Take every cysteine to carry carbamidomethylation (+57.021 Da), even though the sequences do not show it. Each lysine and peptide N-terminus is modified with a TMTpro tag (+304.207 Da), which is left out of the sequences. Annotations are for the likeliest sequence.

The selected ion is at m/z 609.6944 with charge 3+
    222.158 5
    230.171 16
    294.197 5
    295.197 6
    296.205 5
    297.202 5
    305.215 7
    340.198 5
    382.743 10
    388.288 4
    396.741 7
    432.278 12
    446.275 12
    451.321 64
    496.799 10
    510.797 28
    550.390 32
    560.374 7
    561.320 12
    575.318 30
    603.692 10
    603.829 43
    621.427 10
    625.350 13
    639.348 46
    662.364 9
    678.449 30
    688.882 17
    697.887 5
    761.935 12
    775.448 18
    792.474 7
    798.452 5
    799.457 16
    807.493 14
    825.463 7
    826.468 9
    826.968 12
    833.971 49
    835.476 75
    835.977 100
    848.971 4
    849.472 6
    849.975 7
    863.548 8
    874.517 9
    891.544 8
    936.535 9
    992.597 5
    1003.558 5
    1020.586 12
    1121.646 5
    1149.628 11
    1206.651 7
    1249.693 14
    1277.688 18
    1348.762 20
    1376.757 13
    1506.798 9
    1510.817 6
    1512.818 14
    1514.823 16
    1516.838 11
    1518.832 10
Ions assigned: 451.321 = y1, 550.390 = y2, 621.427 = y3, 678.449 = y4, 807.493 = y5, 936.535 = y6, 340.198 = b3^2, 792.474 = b4, 396.741 = b4^2, 891.544 = b5, 446.275 = b5^2, 1020.586 = b6, 510.797 = b6^2, 1149.628 = b7, 575.318 = b7^2, 1206.651 = b8, 603.829 = b8^2, 1277.688 = b9, 639.348 = b9^2, 1376.757 = b10, 688.882 = b10^2, 1348.762 = y10-H2O, 662.364 = b3-NH3, 775.448 = b4-NH3, 874.517 = b5-NH3, 1003.558 = b6-NH3, 863.548 = a5, 992.597 = a6, 1249.693 = a9, 603.692 = precursor-H2O^3, 305.215 = cleaved tag
Peptide candidates:
* RMSLVEEGAVK, 99%
PTMs: only the fixed ones; Monoisotopic mass: 1826.0581 Da; Intensity explained: 52%; Cleavages seen: 8 of 10; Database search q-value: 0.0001; Precursor neutral mass: 1826.061 Da; Order taken from the database: R1-S3

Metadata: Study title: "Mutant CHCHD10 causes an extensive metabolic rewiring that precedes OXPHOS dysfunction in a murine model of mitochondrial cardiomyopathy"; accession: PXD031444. Taxon: Mus musculus. Sample conditions: material: heart. The protein sample was treated with trypsin for digestion. Acquired on Orbitrap Fusion Lumos with HCD.